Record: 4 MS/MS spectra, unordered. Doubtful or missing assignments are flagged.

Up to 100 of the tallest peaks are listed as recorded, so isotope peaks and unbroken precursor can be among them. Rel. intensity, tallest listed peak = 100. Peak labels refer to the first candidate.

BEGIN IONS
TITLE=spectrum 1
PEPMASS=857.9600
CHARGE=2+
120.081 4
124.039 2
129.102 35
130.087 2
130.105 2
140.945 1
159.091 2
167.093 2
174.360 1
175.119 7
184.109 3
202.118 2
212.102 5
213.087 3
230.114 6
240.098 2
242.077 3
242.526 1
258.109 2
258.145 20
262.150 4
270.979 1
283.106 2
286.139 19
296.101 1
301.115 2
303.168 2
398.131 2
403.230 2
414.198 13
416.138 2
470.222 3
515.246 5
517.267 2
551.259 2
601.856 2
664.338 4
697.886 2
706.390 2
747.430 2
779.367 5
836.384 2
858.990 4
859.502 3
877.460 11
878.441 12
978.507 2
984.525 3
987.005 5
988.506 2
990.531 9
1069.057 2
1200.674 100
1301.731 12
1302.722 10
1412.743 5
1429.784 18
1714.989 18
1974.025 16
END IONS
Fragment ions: immonium F 120.081, y1 175.119, int. QT-28 202.118, int. QT-18 212.102, int. QT 230.114, a2 258.145, b2 286.139, y3 403.230, b3 414.198, b4 515.246, y4 517.267, y5 664.338, y12-18(2+) 706.390, y7 877.460, y8 990.531, y10 1200.674, y11 1301.731, y12-17 1412.743, y12 1429.784
Candidates, best first:
1. VE[Carbamidomethyl]QTPLLNVFNLDR | uncertain
2. [Carbamidomethyl]-VEQTPLLNVFNLDR | outside chance

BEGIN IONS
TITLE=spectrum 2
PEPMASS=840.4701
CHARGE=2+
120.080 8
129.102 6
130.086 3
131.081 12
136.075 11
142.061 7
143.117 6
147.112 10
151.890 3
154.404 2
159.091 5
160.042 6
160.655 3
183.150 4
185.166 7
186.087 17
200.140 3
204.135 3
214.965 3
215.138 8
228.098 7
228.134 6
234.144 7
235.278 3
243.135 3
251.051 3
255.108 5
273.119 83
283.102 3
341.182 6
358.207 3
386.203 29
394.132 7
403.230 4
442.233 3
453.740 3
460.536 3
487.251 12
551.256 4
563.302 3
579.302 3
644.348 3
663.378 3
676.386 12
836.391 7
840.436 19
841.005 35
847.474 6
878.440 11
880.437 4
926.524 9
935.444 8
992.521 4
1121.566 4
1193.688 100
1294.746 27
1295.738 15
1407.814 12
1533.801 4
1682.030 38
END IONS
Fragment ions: y1-18 129.102, y1-17 130.086, a1 131.081, y1 147.112, int. NI-28 200.140, int. IT 215.138, int. NI 228.134, y2 234.144, b2-18 255.108, b2 273.119, a3 358.207, b3 386.203, b4 487.251, y5 563.302, y6 676.386, y8 926.524, y11 1193.688, y12 1294.746, y13 1407.814
Candidates, best first:
1. [Carbamidomethyl]-TNITPAVHIITDLSK | favoured

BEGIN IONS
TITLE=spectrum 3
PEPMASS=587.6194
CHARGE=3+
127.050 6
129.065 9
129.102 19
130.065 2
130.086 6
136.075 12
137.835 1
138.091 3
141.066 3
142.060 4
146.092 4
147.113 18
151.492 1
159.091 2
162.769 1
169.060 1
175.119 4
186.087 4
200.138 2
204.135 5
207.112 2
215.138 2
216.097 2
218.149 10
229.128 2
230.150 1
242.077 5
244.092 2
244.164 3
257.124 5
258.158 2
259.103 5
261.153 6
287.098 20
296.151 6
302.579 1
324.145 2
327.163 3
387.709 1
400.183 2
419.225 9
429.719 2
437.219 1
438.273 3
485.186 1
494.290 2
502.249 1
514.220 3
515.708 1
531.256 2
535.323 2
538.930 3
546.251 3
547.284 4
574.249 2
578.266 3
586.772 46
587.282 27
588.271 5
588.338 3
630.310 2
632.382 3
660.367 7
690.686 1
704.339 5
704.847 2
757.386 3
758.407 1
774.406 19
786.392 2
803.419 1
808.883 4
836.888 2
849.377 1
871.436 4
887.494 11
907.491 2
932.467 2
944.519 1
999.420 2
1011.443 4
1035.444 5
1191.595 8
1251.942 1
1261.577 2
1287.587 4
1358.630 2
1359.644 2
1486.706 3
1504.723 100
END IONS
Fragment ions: b2 129.065, y1-18 129.102, y1-17 130.086, immonium Y 136.075, y1 147.113, int. GQ 186.087, y2-18 200.138, y2 218.149, a3 229.128, b3 257.124, int. QPT 327.163, y12(3+) 502.249, y11(2+) 704.339, y11(2+) M+1 704.847, y14-17(2+) 836.888, y9 1191.595, y12-18 1486.706, y12 1504.723
Candidates, best first:
1. AGQPTDERPE[Carbamidomethyl]EYLAK | outside chance
2. AGQPTDERPEE[Carbamidomethyl]YLAK | outside chance
3. AGQPTDE[Carbamidomethyl]RPEEYLAK | outside chance

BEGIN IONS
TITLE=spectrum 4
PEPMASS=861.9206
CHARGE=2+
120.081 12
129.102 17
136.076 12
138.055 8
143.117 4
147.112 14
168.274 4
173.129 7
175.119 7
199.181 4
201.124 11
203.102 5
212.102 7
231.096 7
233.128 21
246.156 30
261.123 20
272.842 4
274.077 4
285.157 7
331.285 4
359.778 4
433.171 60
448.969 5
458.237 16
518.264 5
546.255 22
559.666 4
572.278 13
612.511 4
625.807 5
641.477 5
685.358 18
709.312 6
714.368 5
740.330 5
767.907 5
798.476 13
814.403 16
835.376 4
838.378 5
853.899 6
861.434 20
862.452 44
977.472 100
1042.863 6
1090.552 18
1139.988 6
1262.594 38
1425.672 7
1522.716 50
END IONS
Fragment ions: immonium Y 136.076, a2 173.129, y1 175.119, b2 201.124, int. NP 212.102, int. PY-28 233.128, y2 246.156, int. PY 261.123, int. PYD[Carbamidomethyl] 433.171, y4 458.237, int. PYD[Carbamidomethyl]I 546.255, y5 572.278, y6 685.358, y7 814.403, y8 977.472, y9 1090.552, y10 1262.594, y11 1425.672, y12 1522.716
Candidates, best first:
1. VTPYD[Carbamidomethyl]IYELNPDAR | favoured

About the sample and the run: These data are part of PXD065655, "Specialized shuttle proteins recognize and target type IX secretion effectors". organism=Flavobacterium johnsoniae. Protein digestion was performed with trypsin. MS used: Q Exactive Plus. Fragments with a clear isotope pattern were recalculated as singly charged ions.